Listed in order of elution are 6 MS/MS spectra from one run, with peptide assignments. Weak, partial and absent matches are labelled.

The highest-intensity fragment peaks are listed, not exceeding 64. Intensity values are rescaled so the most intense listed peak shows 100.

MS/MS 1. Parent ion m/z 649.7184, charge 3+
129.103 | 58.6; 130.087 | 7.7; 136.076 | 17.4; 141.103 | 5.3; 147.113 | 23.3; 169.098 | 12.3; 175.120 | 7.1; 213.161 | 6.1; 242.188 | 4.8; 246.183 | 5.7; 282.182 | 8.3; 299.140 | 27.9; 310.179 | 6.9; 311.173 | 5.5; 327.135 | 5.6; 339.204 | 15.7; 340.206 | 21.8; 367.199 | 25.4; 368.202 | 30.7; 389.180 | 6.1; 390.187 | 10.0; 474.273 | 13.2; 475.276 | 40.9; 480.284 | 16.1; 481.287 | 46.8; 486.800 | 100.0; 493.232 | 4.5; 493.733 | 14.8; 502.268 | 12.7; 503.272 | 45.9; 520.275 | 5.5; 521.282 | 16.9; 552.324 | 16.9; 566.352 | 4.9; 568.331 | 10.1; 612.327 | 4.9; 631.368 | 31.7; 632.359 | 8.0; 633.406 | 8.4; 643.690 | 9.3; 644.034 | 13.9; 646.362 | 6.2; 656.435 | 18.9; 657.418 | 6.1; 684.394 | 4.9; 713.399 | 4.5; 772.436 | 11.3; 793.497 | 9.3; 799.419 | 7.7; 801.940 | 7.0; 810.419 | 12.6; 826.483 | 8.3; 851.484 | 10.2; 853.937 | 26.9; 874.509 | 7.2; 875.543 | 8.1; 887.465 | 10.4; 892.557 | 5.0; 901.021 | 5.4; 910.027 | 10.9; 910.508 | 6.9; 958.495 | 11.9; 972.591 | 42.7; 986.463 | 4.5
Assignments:
147.113 y1 +K
246.183 y2 +V
656.435 y6
793.497 y7 +H
892.557 y8 +V
874.509 y15^2+
910.027 y16^2+ +A
684.394 b6
799.419 b7 +D
646.362 b11^2+
801.940 b14^2+ +PTI
851.484 b15^2+ +V
901.021 b16^2+ +V
129.103 y1-18
130.087 y1-17
875.543 y8-17
566.352 y10-17^2+
311.173 b3-18
644.034 p-17^3+
Ranked matches:
- KAEELLDQKVHPTIVVK 0.75
- other 0.25

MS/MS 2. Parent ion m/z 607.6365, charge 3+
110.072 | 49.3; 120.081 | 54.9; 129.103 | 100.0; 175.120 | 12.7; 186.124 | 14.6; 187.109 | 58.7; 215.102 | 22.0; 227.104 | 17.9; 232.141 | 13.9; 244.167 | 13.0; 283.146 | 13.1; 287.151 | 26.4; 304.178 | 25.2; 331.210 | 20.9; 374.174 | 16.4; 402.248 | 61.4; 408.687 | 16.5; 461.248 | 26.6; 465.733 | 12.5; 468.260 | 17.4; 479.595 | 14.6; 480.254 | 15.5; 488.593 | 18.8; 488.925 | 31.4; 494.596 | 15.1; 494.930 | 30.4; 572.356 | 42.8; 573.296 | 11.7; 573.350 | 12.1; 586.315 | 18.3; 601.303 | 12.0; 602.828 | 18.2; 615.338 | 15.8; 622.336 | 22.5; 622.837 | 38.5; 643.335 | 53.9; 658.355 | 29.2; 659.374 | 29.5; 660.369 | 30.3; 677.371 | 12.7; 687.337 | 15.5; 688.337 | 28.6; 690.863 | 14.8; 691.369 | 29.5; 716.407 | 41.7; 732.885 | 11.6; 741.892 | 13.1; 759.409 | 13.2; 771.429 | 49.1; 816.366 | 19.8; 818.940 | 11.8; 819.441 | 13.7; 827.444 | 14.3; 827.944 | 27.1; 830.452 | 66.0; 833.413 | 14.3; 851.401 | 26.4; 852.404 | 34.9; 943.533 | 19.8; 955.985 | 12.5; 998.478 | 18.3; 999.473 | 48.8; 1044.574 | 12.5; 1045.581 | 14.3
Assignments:
175.120 y1 +R
232.141 y2 +G
658.355 y6
759.409 y7 +T
816.366 b6
408.687 b6^2+
110.072 immonium H
Ranked matches:
- HRETYEIMTPESIGR with an M+2 precursor 0.55
- other 0.45

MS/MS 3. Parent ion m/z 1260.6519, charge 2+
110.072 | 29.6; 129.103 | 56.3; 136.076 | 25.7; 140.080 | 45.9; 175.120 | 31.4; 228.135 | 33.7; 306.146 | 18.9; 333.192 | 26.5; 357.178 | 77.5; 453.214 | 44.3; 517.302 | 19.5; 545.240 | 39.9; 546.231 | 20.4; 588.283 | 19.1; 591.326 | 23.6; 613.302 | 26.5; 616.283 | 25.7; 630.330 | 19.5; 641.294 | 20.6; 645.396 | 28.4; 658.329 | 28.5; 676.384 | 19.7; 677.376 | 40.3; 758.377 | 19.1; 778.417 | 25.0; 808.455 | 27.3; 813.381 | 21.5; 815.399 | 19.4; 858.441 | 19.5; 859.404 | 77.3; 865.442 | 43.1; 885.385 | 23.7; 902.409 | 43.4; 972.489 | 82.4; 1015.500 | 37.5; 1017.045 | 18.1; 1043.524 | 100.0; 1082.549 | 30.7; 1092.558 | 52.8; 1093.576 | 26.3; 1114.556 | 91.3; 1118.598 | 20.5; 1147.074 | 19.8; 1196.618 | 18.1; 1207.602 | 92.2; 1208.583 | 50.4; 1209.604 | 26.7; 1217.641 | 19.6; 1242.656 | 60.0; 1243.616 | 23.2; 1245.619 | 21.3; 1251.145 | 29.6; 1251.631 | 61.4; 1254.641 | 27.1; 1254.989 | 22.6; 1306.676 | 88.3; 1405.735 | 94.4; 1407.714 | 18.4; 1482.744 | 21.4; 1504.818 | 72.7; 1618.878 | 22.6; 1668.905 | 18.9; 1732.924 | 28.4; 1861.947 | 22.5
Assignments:
333.192 y2 +WK
677.376 y5 +SEK
778.417 y6 +T
865.442 y7 +S
1092.558 y9 +NL
1207.602 y10 +D
1306.676 y11 +V
1405.735 y12 +V
1504.818 y13 +V
1732.924 y15 +DI
1861.947 y16 +E
228.135 b2 +LN
357.178 b3 +E
545.240 b5 +MG
658.329 b6 +I
902.409 b8 +ED
1015.500 b9 +I
1114.556 b10 +V
129.103 y1-18
858.441 y15-17^2+
641.294 b6-17
885.385 b8-17
630.330 a6
1251.145 p-18^2+
1251.631 p-17^2+
Ranked matches:
- LNEMGIEDIVVVDNLSTSEKWK with an M+1 precursor 0.99
Elemental formula: C110H179N27O38S
Cleavages seen: 15 of 21
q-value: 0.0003
Protein: ADP-L-glycero-D-manno-heptose-6-epimerase (hldD, Q72ET7)

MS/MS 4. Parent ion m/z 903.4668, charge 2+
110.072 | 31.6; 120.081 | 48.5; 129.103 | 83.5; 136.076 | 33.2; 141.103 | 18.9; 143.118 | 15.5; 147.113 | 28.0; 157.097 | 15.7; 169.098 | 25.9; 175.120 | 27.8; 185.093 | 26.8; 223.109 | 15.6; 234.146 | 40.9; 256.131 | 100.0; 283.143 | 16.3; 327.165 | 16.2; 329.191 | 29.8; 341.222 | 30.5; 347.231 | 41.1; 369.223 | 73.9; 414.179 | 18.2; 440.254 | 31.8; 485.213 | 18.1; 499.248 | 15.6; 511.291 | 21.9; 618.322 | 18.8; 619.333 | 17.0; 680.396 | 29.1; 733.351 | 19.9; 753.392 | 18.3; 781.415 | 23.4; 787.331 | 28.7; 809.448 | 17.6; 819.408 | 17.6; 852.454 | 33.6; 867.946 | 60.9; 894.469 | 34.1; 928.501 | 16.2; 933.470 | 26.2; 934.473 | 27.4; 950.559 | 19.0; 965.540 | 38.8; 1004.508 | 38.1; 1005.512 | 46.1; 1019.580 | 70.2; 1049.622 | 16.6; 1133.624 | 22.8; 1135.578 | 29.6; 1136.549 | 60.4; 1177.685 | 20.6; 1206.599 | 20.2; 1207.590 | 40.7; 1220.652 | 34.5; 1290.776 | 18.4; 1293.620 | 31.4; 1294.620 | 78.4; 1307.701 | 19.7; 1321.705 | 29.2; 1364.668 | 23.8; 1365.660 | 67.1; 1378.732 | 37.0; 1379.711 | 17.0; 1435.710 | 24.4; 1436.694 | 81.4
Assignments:
147.113 y1 +K
234.146 y2 +S
347.231 y3 +L
680.396 y6 +SFV
809.448 y7 +E
1019.580 y9 +PL
1133.624 y10 +N
1220.652 y11 +S
1321.705 y12 +T
819.408 y15^2+ +GGW[Oxidation]
867.946 y16^2+ +P
169.098 b2 +AP
283.143 b4 +GG
485.213 b5 +W[Oxidation]
787.331 b8 +TSN
129.103 y1-18
753.392 y13-18^2+
141.103 a2
894.469 p-18^2+
414.179 int. PGGW[Oxidation]
120.081 immonium F
Ranked matches:
- APGGW[Oxidation]TSNPLESFVLSK 0.80
- AP[Oxidation]GGWTSNPLESFVLSK 0.10
Localization is not certain.
Protein: UPF0324 membrane protein DVU_0943 (DVU_0943, Q72DI6)

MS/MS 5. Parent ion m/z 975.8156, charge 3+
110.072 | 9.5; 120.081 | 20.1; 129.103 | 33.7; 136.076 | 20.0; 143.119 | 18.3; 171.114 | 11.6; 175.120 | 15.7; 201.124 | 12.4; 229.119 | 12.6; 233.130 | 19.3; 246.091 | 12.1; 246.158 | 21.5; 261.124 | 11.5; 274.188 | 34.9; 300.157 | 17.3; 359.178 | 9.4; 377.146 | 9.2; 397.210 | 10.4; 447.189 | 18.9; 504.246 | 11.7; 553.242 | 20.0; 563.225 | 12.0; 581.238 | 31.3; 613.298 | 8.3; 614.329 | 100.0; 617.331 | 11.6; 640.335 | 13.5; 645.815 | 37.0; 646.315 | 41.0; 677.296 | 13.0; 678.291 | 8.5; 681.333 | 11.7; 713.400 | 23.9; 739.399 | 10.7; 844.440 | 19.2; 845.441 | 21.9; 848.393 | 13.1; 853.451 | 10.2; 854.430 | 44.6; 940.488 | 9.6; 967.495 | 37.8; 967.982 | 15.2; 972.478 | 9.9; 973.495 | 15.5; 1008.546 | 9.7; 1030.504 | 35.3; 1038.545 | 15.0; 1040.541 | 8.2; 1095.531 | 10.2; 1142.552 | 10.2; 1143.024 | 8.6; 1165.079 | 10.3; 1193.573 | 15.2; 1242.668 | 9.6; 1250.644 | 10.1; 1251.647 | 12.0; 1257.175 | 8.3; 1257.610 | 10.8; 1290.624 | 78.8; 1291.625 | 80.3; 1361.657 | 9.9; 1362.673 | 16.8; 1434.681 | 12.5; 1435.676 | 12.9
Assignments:
175.120 y1 +R
274.188 y2 +V
614.329 y5 +PQD
713.400 y6 +V
844.440 y7 +M
1030.504 y9 +GE
1193.573 y10 +Y
1290.624 y11 +P
645.815 y11^2+
1361.657 y12 +A
681.333 y12^2+
581.238 b5
377.146 b4-18
563.225 b5-18
553.242 a5
300.157 int. GIE
397.210 int. DIAP
447.189 int. PYGE
677.296 int. PYGEMV
136.076 immonium Y
646.315 y11^2+ 13C
845.441 y7 13C
1291.625 y11 13C
Ranked matches:
- SGSYWP[Oxidation]GIESGVVDIAPYGEMVPQDVR with an M+1 precursor 0.90
Elemental formula: C130H194N32O43S
Cleavages seen: 10 of 26
Protein: Membrane protein, Bmp family (DVU_1067, Q72D62)

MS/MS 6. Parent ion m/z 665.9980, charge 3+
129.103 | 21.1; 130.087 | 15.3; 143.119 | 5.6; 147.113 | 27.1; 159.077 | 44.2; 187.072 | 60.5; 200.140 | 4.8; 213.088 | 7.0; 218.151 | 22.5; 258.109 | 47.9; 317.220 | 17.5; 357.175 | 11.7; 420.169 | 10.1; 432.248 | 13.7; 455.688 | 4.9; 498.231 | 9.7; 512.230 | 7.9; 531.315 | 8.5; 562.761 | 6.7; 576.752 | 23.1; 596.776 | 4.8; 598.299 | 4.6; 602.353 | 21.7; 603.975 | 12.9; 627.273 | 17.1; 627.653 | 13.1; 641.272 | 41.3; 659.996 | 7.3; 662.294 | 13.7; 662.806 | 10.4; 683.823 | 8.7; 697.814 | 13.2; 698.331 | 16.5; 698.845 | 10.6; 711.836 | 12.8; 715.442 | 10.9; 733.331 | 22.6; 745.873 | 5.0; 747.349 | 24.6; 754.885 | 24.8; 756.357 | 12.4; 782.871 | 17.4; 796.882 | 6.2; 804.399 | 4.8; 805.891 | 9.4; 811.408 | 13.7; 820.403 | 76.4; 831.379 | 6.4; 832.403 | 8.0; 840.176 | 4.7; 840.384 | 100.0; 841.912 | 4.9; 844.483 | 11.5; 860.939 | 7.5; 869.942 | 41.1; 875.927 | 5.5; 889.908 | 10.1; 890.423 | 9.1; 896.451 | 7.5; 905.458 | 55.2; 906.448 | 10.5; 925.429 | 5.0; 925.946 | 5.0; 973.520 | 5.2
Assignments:
147.113 y1 +K
218.151 y2 +A
317.220 y3 +V
432.248 y4 +D
531.315 y5 +V
602.353 y6 +A
715.442 y7 +I
844.483 y8 +E
973.520 y9 +E
754.885 y14^2+
820.403 y15^2+ +M
869.942 y16^2+ +V
905.458 y17^2+ +A
603.975 y17^3+
627.653 y18^3+ +A
187.072 b2 +DA
258.109 b3 +A
357.175 b4 +V
129.103 y1-18
130.087 y1-17
200.140 y2-18
745.873 y14-18^2+
811.408 y15-18^2+
860.939 y16-18^2+
896.451 y17-18^2+
159.077 a2
659.996 p-18^3+
Ranked matches:
- DAAVMLAEALEEIAVDVAK with a calcium ion in place of two protons (+37.947 Da); the site is not settled 0.90
Protein: Archaeal histone B (HMmB, Q6LXK3)

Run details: Species in the dataset: Nitratidesulfovibrio vulgaris str. Hildenborough and Methanococcus maripaludis S2. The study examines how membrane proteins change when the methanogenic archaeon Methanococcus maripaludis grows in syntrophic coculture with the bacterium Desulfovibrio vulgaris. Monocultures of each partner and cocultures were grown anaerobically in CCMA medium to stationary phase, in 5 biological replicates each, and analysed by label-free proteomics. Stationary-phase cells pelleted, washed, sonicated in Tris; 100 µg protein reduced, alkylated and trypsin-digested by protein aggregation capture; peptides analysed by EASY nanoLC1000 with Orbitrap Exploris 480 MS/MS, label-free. Conditions of this sample: material: whole cells; medium: CCMA medium, anaerobic, 37 °C; time: stationary phase. Digestion of the proteins employed trypsin. Fragmentation: HCD; instrument: Orbitrap Exploris 480.